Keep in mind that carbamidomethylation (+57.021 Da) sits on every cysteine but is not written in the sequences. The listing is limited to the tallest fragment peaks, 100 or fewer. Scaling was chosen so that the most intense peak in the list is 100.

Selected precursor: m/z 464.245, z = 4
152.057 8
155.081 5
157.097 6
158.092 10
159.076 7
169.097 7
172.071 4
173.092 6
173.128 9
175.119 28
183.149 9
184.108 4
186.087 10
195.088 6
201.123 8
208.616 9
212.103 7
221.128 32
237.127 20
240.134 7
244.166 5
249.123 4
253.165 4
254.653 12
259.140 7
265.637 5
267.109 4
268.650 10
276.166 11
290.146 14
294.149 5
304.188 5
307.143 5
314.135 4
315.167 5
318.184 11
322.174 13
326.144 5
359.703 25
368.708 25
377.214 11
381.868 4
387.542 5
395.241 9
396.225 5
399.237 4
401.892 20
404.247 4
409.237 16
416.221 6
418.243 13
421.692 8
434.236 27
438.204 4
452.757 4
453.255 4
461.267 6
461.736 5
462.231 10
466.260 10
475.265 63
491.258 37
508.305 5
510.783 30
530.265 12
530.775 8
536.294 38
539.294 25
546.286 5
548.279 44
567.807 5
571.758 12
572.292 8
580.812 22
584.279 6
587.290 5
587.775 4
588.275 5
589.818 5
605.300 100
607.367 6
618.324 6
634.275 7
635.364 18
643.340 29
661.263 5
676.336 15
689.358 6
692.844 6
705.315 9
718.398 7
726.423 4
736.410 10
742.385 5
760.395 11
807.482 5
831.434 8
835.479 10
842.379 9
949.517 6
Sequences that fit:
- IREHVTVNAGTAGGGGTTR [99%]
Mods: none
Explained intensity: 67%
Cleavages seen: 16 of 18
Peak assignments:
m/z 605.300: y7
m/z 475.265: b8++
m/z 548.279: y6
m/z 536.294: b4
m/z 491.258: y5
m/z 510.783: b9++
m/z 175.119: y1
m/z 434.236: y4
m/z 359.703: b6-H2O++
m/z 539.294: b10++
m/z 368.708: b6++
m/z 580.812: b11-H2O++
m/z 237.127: y5-H2O++
m/z 635.364: b5
m/z 409.237: b7-H2O++
m/z 676.336: y8
m/z 418.243: b7++
m/z 530.265: y6-H2O
m/z 377.214: y3
m/z 276.166: y2
m/z 318.184: b5++
m/z 186.087: int NA
m/z 158.092: y1-NH3
m/z 268.650: b4++
m/z 466.260: b8-H2O++
m/z 736.410: b6
m/z 835.479: b7
m/z 173.128: int VT-CO
m/z 208.616: y4-H2O++
m/z 201.123: int VT
m/z 530.775: b10-NH3++
m/z 718.398: b6-H2O
m/z 159.076: int GT
m/z 259.140: y2-NH3
m/z 173.092: int TA
m/z 607.367: a5
m/z 416.221: y4-H2O
m/z 949.517: b8
m/z 265.637: y6-H2O++
m/z 588.275: y7-NH3
m/z 807.482: a7
m/z 315.167: int TVN
m/z 294.149: y7-H2O++
m/z 589.818: b11++
m/z 155.081: int TA-H2O
m/z 587.290: y7-H2O
m/z 253.165: b2-NH3
m/z 267.109: int EH
m/z 172.071: int GGG
m/z 399.237: b3

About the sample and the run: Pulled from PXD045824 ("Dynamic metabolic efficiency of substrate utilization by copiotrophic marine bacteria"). Organisms in this study: Alteromonas macleodii and Ruegeria pomeroyi DSS-3. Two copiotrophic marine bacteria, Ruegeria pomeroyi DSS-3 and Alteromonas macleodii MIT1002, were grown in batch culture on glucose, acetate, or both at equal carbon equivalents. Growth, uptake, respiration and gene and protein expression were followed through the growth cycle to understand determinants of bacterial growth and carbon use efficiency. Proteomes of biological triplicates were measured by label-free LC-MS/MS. Sample conditions: strain: DSS-3; material: cells; medium: glucose + acetate. Enzymatic digestion was performed using trypsin. Spectrometer: Orbitrap Fusion.